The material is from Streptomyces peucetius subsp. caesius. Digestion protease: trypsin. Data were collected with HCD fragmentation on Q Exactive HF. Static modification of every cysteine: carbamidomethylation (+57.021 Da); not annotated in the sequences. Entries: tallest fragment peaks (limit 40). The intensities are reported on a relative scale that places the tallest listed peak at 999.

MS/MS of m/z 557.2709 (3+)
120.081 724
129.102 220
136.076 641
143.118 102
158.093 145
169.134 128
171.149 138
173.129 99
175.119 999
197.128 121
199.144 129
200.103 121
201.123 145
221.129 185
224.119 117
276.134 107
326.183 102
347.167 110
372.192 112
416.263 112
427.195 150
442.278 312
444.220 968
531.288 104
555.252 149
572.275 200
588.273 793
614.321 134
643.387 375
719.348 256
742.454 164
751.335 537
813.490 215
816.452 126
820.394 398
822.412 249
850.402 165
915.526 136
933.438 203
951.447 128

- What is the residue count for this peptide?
  Length: 14 residues.

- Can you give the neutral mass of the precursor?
  Neutral mass: 1668.791 Da; formula: (m/z − 1.00728) × 3.

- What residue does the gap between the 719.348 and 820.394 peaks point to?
  The residue matching the gap of 101.046 is threonine (T), residue mass 101.048.

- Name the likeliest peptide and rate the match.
  TRNTDYVTFQPGDR - 99%

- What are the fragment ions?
  y(1) = 175.119, y(4) = 444.220, b(5) = 588.273, imm. F = 120.081, imm. Y = 136.076, b(6) = 751.335, y(7) = 820.394, y(6) = 719.348, a(7) = 822.412, b(8)-H2O = 933.438, y(5) = 572.275, b(7) = 850.402, y(4)-NH3 = 427.195, y(5)-NH3 = 555.252, y(1)-NH3 = 158.093, VT internal = 201.123, b(8) = 951.447, y(3) = 347.167, FQ internal = 276.134, VT-CO internal = 173.129

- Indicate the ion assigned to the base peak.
  mz=175.119; ion=y(1); description=the last residue (R), charge 1+

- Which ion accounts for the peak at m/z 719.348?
  That's y(6) at m/z 719.348, in other words the last 6 residues (FQPGDR), charge 1+.